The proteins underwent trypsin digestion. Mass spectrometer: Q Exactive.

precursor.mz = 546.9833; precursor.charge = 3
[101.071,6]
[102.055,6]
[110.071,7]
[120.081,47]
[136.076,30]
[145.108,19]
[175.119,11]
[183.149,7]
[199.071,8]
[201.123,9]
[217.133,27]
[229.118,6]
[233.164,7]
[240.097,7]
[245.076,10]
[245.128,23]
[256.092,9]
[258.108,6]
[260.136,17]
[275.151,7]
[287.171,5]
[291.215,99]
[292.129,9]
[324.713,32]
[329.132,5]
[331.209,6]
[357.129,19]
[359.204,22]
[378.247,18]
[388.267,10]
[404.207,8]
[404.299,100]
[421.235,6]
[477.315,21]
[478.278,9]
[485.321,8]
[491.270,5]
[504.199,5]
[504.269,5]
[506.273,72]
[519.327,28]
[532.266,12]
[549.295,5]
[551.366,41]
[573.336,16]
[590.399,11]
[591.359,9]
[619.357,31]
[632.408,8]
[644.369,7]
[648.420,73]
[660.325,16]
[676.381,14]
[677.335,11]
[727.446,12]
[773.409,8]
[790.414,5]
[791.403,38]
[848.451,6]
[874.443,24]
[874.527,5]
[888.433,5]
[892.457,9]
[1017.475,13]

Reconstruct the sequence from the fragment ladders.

The precursor at m/z 546.9833 with charge 3+ has a neutral mass of 1637.928 Da.

From the C-terminus, the y series, with water plus one proton (19.018) as its origin:
y1 291.215: +272.197 = K(+144.10)
y2 404.299: +113.084 = L/I
y3 551.366: +147.067 = F
y4 648.420: +97.054 = P
From the last y ion up to MH+: 990.52 = an unread stretch

Reading the b ions from the N-terminus, with a proton (1.007) as the start:
b1 260.136: +259.129 = D with the terminal +144.10
b2 359.204: +99.068 = V
b3 506.273: +147.069 = F
b4 619.357: +113.084 = L/I
b5 676.381: +57.024 = G
b6 791.403: +115.022 = D
b7 892.457: +101.054 = T

Given the precursor mass, the b ion at 892.457 and the y ion at 648.420 break bonds that are 99.07 apart: V

Answer: the peptide is (+144.10)-DVFLGDTVPFIK(+144.10), with calculated mass 1637.927 Da. The ladders do not distinguish L from I.

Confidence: near certain
Peak identities: 120.081 [immonium F]; 145.108 [intact tag]; 201.123 [TV internal]; 217.133 [PF-CO internal]; 245.128 [PF internal]; 260.136 [b(1)]; 291.215 [y(1)]; 324.713 [y(4)^2+]; 331.209 [a(2)]; 359.204 [b(2)]; 404.299 [y(2)]; 478.278 [a(3)]; 506.273 [b(3)]; 551.366 [y(3)]; 591.359 [a(4)]; 619.357 [b(4)]; 648.420 [y(4)]; 676.381 [b(5)]; 791.403 [b(6)]; 874.443 [b(7)-H2O]; 892.457 [b(7)]